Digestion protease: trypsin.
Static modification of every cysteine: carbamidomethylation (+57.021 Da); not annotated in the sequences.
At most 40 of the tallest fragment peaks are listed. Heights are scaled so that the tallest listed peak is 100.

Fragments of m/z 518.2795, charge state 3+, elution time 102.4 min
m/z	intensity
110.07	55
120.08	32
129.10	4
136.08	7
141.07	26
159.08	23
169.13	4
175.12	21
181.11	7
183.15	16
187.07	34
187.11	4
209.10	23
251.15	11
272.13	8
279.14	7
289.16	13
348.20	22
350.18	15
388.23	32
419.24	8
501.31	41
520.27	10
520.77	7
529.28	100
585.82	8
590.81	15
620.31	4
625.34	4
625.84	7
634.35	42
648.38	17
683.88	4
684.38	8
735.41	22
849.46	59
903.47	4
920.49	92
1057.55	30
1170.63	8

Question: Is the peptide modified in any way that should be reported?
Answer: The answer is no.

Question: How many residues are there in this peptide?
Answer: 14 amino acid residues.

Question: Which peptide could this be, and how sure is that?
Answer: ADVPLHANSFLVNR
Confidence: confident

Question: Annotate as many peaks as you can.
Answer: [(110.07, "H immonium"), (120.08, "F immonium"), (159.08, "a2"), (175.12, "y1"), (181.11, "internal-HA-28"), (187.07, "b2"), (209.10, "internal-HA"), (251.15, "internal-LH"), (272.13, "y2-17"), (289.16, "y2"), (348.20, "internal-PLH"), (388.23, "y3"), (419.24, "internal-PLHA"), (501.31, "y4"), (520.27, "y9-18^2+"), (520.77, "y9-17^2+"), (529.28, "y9^2+"), (585.82, "y10^2+"), (620.31, "internal-PLHANS"), (625.34, "y11-18^2+"), (625.84, "y11-17^2+"), (634.35, "y11^2+"), (648.38, "y5"), (683.88, "y12^2+"), (735.41, "y6"), (849.46, "y7"), (903.47, "y8-17"), (920.49, "y8"), (1057.55, "y9"), (1170.63, "y10")]